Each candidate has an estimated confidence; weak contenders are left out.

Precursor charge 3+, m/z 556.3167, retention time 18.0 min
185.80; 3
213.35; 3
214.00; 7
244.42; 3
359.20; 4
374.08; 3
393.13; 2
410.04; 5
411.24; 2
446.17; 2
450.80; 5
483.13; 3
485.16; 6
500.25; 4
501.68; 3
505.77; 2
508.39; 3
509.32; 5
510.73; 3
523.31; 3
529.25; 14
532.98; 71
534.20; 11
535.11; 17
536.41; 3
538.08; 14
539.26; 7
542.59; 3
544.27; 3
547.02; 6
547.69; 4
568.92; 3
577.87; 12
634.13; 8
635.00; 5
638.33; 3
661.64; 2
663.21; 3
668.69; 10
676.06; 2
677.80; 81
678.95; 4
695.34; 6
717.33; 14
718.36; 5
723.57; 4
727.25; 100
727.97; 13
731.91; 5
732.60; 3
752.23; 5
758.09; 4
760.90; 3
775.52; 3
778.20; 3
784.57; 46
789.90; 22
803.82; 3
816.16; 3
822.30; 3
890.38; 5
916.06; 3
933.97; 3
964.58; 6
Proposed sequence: VNVSIHTAKPGM(ox)VIGK (0.99)
Share of listed intensity explained: 46%
Bonds covered: 9 of 15
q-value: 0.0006
From protein: Small ribosomal subunit protein uS3 (rpsC, A0A2T5IP89)
Protein positions: 63-78
Organism: Trichococcus patagoniensis
Order taken from the database: T7-A8, P10-V13, I14-K16
Explained peaks: 717.33 is y7; 509.32 is y10++; 577.87 is y11++; 634.13 is y12++; 677.80 is y13++; 727.25 is y14++; 784.57 is y15++; 214.00 is b2; 822.30 is b8; 676.06 is b13++; 718.36 is y7 isotope

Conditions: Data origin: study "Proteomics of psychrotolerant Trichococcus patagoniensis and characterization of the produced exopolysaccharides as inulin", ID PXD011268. Sample origin: Trichococcus patagoniensis. Sample conditions: strain: DSM 18806T; material: cells; treatment: growth at 0 °C; extract: French press lysate, in-gel tryptic digest; fraction: gel slice d. The proteins were cleaved with trypsin. MS instrument: LTQ Orbitrap | fragmentation: CID. Fragment m/z values are accurate only to about 0.5.